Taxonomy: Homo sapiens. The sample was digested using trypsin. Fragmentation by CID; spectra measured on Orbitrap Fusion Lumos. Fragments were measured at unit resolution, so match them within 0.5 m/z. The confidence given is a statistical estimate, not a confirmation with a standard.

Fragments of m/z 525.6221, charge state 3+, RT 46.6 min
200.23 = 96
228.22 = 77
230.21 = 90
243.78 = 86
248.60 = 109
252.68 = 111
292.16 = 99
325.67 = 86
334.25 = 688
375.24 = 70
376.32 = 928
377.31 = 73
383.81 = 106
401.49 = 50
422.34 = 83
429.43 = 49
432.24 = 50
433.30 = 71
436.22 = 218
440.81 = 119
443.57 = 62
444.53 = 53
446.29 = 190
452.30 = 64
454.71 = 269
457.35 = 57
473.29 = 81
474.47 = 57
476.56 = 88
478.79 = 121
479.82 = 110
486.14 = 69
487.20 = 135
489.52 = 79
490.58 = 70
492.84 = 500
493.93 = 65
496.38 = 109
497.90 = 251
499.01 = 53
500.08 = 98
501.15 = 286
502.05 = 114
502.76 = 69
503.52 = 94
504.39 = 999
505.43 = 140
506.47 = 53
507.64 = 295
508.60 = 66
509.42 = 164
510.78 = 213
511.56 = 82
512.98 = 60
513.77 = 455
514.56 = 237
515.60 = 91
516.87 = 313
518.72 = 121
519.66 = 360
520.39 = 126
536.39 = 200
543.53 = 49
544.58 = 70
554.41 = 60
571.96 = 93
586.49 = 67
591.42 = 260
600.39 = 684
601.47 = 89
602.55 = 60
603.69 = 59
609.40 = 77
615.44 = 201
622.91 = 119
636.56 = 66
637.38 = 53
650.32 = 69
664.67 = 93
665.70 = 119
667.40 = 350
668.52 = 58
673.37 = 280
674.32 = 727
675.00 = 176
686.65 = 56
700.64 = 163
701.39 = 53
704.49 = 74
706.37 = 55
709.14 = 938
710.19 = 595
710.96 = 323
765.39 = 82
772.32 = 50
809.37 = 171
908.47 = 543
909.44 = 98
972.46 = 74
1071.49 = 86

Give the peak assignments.
200.23 a2, 228.22 b2, 252.68 y2²⁺, 334.25 y3²⁺, 376.32 y1, 377.31 y1 isotope, 383.81 y4²⁺, 454.71 b8²⁺, 457.35 y5²⁺, 492.84 y6²⁺, 504.39 y2, 505.43 y2 isotope, 519.66 precursor-H2O³⁺, 536.39 b9²⁺, 591.42 b10-H2O²⁺ or b5, 600.39 b10²⁺, 667.40 y3, 668.52 y3 isotope, 674.32 y9²⁺, 809.37 b7, 908.47 b8, 909.44 b8 isotope, 1071.49 b9

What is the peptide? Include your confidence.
{"NIPHEAFVYQK[TMT6plex]": 0.99}

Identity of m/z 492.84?
m/z 492.84 is labelled y6²⁺, which refers to the last 6 residues (AFVYQK), charge 2+.

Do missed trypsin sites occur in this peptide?
No, none.